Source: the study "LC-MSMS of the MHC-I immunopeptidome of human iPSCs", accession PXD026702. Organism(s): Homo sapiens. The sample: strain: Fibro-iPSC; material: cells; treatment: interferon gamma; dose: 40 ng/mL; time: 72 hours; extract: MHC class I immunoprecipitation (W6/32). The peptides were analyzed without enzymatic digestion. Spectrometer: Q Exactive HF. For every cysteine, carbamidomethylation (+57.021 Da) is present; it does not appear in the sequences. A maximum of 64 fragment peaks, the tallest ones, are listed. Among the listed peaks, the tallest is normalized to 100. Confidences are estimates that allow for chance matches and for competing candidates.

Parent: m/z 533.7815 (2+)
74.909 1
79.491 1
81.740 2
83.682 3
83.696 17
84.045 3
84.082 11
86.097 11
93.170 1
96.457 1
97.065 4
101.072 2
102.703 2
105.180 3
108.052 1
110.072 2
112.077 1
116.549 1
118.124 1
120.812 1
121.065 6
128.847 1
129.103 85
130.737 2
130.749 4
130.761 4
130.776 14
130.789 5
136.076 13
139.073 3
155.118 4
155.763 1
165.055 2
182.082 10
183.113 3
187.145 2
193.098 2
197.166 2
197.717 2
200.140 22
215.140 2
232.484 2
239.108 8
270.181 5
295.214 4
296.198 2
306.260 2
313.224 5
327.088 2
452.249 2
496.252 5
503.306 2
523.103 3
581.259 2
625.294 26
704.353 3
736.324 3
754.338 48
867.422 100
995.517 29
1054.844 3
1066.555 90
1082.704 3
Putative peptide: AKLEERTGY (prob. 99%)
Precursor mass error: +2.8 ppm | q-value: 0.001 | From protein: Zinc finger Ran-binding domain-containing protein 2 (ZRANB2, O95218) | Residues: 94-102 | Organism: Homo sapiens | Neutral mass: 1065.548 Da | Order not shown by the fragments: R6-G8
Identified fragments: y1 (182.082); y4 (496.252); y5 (625.294); y6 (754.338); y7 (867.422); y8 (995.517); b2 (200.140); b3 (313.224); y6-H2O (736.324); b2-NH3 (183.113); b3-H2O (295.214); b3-NH3 (296.198); p (1066.555); Imm-E-H2O (84.045); Imm-K-NH3 (84.082); Imm-L/I (86.097); Imm-Y (136.076)